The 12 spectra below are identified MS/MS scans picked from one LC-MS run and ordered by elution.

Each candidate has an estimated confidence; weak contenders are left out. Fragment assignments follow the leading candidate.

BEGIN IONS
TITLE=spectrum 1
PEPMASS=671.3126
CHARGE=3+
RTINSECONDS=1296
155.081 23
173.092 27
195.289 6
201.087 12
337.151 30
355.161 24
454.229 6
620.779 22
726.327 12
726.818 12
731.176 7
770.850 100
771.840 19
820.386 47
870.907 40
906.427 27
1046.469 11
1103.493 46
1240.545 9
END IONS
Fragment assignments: y7 (1046.47); y8 +G (1103.49); y9 +H (1240.55); y9^2+ (620.78); y12^2+ +AQT (770.85); y13^2+ +V (820.39); y14^2+ +T (870.91); y15^2+ +A (906.43); b2 +EA (201.09); y11-H2O^2+ (726.33); y11-NH3^2+ (726.82); b4-H2O (355.16); b5-H2O (454.23); a2 (173.09); int GP (155.08)
Putative peptide: EAATVAQTHGPC(cam)QEK(gg)DR, probability 90%

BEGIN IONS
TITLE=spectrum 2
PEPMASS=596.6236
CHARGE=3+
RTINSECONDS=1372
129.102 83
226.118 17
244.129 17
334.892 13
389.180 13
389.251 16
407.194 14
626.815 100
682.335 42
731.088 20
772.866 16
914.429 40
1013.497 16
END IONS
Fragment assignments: y2 +K(gg)K (389.25); y7 (914.43); y8 +V (1013.50); y11^2+ +PAA (626.82); y13^2+ +YE (772.87); b2 +DK (244.13); b3 +Y (407.19); y1-H2O (129.10); y12-H2O^2+ (682.34); b2-H2O (226.12); b3-H2O (389.18)
Putative peptide: DKYEPAAVSEHGDK(gg)K, probability 90%

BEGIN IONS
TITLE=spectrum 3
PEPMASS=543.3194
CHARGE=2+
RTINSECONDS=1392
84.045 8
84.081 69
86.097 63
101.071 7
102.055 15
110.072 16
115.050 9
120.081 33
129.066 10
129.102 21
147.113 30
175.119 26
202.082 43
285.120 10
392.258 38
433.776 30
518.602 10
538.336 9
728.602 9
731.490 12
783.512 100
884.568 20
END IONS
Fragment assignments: y1 +K (147.11); y6 (783.51); y6^2+ (392.26); b2 +NS (202.08); y1-H2O (129.10); y7-H2O^2+ (433.78); b3-H2O (285.12); int PVK(gg)V (538.34); imm. K-NH3 (84.08)
Putative peptide: NSTPVK(gg)VVK, probability 90%

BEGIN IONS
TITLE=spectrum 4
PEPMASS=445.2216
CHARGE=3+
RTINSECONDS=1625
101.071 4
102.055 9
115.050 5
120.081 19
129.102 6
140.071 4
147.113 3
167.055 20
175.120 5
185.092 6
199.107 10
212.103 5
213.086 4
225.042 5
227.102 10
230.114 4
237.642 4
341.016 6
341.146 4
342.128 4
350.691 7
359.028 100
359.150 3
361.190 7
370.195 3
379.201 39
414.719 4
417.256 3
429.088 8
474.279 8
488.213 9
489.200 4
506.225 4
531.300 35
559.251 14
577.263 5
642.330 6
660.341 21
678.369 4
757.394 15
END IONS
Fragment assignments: y1 +R (175.12); y2 +K(gg) (417.26); y3 +G (474.28); y3^2+ (237.64); y4 +G (531.30); y5 +E (660.34); y6 +P (757.39); y6^2+ (379.20); y7^2+ +A (414.72); b2 +QT (230.11); b4 +EF (506.23); b5 +A (577.26); y5-H2O (642.33); y6-H2O^2+ (370.20); b2-H2O (212.10); b2-NH3 (213.09); b3-H2O (341.15); b3-NH3 (342.13); b4-H2O (488.21); b4-NH3 (489.20); b5-H2O (559.25); a1 (101.07); int GG (115.05); int PE-CO (199.11); int PE (227.10); imm. E (102.06); imm. F (120.08)
Putative peptide: QTEFAPEGGK(gg)R, probability 99%

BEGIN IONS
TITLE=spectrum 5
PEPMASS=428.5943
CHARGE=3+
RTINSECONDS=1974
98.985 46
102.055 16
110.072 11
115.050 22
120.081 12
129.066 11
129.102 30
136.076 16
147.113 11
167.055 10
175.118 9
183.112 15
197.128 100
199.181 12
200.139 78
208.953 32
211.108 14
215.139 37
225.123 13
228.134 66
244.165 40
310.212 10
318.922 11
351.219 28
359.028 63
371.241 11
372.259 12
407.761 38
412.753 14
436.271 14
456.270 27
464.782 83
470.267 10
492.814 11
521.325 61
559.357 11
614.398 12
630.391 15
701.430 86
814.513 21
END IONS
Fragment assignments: y1 +K (147.11); y2 +P (244.17); y3 +K (372.26); y4 +K(gg) (614.40); y5 +S (701.43); y5^2+ (351.22); y6 +I (814.51); y6^2+ (407.76); y7^2+ +N (464.78); y8^2+ +I (521.33); y1-H2O (129.10); y7-NH3^2+ (456.27); b2-H2O (225.12); a1 (102.06); a2 (215.14); int IN-CO (200.14); int IN (228.13); int K(gg)K (371.24)
Putative peptide: ELINISK(gg)KPK, probability 98%

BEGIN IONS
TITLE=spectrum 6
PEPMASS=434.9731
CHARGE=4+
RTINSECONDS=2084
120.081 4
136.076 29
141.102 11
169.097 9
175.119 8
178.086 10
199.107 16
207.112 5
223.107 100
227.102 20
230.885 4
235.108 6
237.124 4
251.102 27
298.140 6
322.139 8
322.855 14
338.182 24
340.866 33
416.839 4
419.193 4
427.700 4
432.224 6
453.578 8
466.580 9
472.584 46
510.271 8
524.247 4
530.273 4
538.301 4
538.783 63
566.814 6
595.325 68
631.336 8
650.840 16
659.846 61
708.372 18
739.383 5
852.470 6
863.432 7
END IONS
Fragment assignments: y1 +R (175.12); y2 +Y (338.18); y4 +GE (524.25); y6 +PK(gg) (863.43); y6^2+ (432.22); y7^2+ +R (510.27); y8^2+ +G (538.78); y9^2+ +L (595.33); y10^2+ +E (659.85); y11^2+ +P (708.37); y11^3+ (472.58); b2 +SY (251.10); b3 +A (322.14); b4 +P (419.19); y8-NH3^2+ (530.27); y10-H2O^2+ (650.84); a2 (223.11); int AP-CO (141.10); int AP (169.10); int PE-CO (199.11); int YA-CO (207.11); int PE (227.10); int YA (235.11); int APE (298.14); imm. Y (136.08)
Putative peptide: SYAPELGRPK(gg)GEYR, probability 99%

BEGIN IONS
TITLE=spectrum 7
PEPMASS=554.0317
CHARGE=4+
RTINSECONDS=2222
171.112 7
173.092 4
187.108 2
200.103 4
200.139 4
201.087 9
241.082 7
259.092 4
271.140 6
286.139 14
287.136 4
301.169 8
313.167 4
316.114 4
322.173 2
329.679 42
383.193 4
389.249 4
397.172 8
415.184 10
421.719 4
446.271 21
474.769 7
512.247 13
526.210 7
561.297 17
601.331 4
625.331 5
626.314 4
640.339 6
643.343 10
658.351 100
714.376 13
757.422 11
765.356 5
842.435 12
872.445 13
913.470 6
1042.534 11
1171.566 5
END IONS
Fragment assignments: y2 +K(gg)K (389.25); y3 +G (446.27); y4 +D (561.30); y5 +P (658.35); y5^2+ (329.68); y6 +V (757.42); y7 +D (872.45); b2 +AK (200.14); b6 (643.34); b6^2+ (322.17); b7 +A (714.38); b8 +Q (842.44); b8^2+ (421.72); b9 +A (913.47); b11 +EE (1171.57); y5-H2O (640.34); b6-H2O (625.33); b6-NH3 (626.31); b6-H2O^2+ (313.17); int GL (171.11); int AE-CO (173.09); int AQ (200.10); int AE (201.09); int EE-H2O (241.08); int EE (259.09); int AQA (271.14); int GLD (286.14); int SAQ (287.14); int EEG (316.11); int EGLD (415.18); int PDGK(gg) (512.25)
Putative peptide: AKLENSAQAEEGLDVPDGK(gg)K, probability 99%

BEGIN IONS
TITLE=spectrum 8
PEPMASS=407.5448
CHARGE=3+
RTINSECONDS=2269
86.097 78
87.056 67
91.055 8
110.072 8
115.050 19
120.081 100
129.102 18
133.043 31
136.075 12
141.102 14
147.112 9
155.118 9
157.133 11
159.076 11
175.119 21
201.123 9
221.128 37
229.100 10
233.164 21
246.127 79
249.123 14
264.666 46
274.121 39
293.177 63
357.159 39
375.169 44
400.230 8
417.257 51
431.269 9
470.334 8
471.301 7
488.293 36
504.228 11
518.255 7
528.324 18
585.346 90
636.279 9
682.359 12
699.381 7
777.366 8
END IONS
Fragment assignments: y1 +R (175.12); y2 +K(gg) (417.26); y3 +A (488.29); y4 +P (585.35); y4^2+ (293.18); b2 +C(cam)L (274.12); b3 +T (375.17); b5 +FN (636.28); y2-NH3 (400.23); y5-NH3 (682.36); b3-H2O (357.16); b4-H2O (504.23); a1 (133.04); a2 (246.13); int TF-CO (221.13); int TF (249.12); imm. L/I (86.10); imm. N (87.06); imm. F (120.08)
Putative peptide: C(cam)LTFNPAK(gg)R, probability 99%

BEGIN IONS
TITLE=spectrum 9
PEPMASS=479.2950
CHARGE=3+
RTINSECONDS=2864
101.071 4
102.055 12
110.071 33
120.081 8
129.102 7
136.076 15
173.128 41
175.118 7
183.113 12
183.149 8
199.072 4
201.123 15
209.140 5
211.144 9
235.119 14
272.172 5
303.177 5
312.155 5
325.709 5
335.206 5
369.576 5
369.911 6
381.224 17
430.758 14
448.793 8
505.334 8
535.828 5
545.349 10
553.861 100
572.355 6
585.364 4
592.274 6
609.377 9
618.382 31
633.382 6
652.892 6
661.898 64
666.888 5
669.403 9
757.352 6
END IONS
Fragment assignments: y1 +R (175.12); y2 +P (272.17); y6^2+ (448.79); y7^2+ +L (505.33); y8^2+ +P (553.86); y8^3+ (369.58); y9^2+ +E (618.38); y10^2+ +S (661.90); b2 +LS (201.12); y8-NH3^2+ (545.35); y9-H2O^2+ (609.38); y10-H2O^2+ (652.89); b2-H2O (183.11); b3-H2O (312.16); a2 (173.13); int PL-CO (183.15); int PL (211.14); imm. E (102.06); y8^3+ M+1 (369.91)
Putative peptide: LSEPLLK(gg)LRPR, probability 99%

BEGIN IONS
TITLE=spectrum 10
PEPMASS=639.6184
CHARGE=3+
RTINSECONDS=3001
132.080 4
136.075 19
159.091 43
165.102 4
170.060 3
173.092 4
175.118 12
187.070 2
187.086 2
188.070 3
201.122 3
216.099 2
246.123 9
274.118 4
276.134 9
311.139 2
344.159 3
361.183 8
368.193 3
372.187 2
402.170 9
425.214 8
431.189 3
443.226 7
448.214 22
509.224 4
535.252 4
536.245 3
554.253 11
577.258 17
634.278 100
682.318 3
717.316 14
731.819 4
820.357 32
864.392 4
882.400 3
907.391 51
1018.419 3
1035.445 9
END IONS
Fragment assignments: y1 +R (175.12); y3 +GE (361.18); y4 +S (448.21); y5 +E (577.26); y6 +G (634.28); y7 +W (820.36); y8 +S (907.39); y9 +Q (1035.45); b3 +EAK(gg) (443.23); b6 +EYF (882.40); y3-NH3 (344.16); y4-NH3 (431.19); y4-NH3^2+ (216.10); y7-NH3^2+ (402.17); y9-NH3 (1018.42); y9-H2O^2+ (509.22); b3-H2O (425.21); b4-H2O (554.25); b5-H2O (717.32); b6-H2O (864.39); a2 (173.09); int GE (187.07); int SW-CO (246.12); int SW (274.12); int FQ (276.13); int YF (311.14); int K(gg)E (372.19); int K(gg)EY (535.25); int K(gg)EYF (682.32); imm. Y (136.08); imm. W (159.09)
Putative peptide: EAK(gg)EYFQSWGESGER, probability 99%

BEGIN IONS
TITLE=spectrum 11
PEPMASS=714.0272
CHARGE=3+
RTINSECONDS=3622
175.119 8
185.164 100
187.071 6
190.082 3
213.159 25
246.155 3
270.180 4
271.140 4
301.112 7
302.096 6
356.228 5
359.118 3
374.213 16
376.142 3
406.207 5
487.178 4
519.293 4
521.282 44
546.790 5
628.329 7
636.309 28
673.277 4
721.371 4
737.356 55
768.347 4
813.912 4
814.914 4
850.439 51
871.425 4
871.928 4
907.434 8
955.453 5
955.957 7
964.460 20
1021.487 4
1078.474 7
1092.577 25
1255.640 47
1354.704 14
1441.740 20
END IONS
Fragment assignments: y1 +R (175.12); y2 +A (246.16); y4 +GA (374.21); y5 +F (521.28); y6 +D (636.31); y7 +T (737.36); y8 +L (850.44); y9 +K(gg) (1092.58); y9^2+ (546.79); y10 +Y (1255.64); y10^2+ (628.33); y11 +V (1354.70); y12 +S (1441.74); y12^2+ (721.37); y14^2+ +GQ (813.91); y15^2+ +D (871.43); y17^2+ +GE (964.46); b2 +VI (213.16); b3 +G (270.18); y17-H2O^2+ (955.45); b8-H2O (768.35); a2 (185.16); int GE (187.07); int DGQ (301.11); int GED (302.10); int K(gg)L (356.23); int GEDG (359.12); int YK(gg) (406.21); int YK(gg)L (519.29); y15^2+ M+1 (871.93); y17-H2O^2+ M+1 (955.96)
Putative peptide: VIGEDGQSVYK(gg)LTDFGAAR, probability 99%

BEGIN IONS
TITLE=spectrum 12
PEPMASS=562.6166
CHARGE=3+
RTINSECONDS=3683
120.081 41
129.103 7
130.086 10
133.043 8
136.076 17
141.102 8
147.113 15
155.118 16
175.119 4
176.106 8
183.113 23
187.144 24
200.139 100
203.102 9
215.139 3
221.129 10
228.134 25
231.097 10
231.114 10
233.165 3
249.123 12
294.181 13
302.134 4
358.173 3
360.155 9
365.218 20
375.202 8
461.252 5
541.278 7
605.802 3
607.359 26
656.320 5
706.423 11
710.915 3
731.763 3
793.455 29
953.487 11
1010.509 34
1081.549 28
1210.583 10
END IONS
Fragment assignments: y1 +K (147.11); y2 +F (294.18); y3 +A (365.22); y3^2+ (183.11); y4 +K(gg) (607.36); y5 +V (706.42); y6 +S (793.46); y7 +C(cam) (953.49); y8 +G (1010.51); y9 +A (1081.55); y9^2+ (541.28); y10 +E (1210.58); y10^2+ (605.80); y11^2+ +T (656.32); b2 +NL (228.13); b3 +F (375.20); y1-H2O (129.10); y1-NH3 (130.09); b3-NH3 (358.17); a2 (200.14); int TE-CO (203.10); int FT-CO (221.13); int TE (231.10); int FT-H2O (231.11); int FT (249.12); int TEA (302.13); int K(gg)AF (461.25); imm. F (120.08); imm. C(cam) (133.04)
Putative peptide: NLFTEAGC(cam)SVK(gg)AFK, probability 99%

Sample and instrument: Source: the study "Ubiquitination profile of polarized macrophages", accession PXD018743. The sample was obtained from Mus musculus. The study profiles protein ubiquitination in mouse macrophages polarized by different stimuli. Macrophages treated with PBS (control), LPS (pro-inflammatory) or IL-4 (alternative stimulation) were subjected to ubiquitin-remnant (K-ε-GG) peptide enrichment and label-free LC-MS/MS, one run per condition. Experimental condition: material: macrophages; treatment: interleukin-4; extract: K-ε-GG ubiquitin remnant peptide enrichment. Proteins were subjected to digestion with trypsin. MS/MS on Q Exactive, fragmentation by HCD.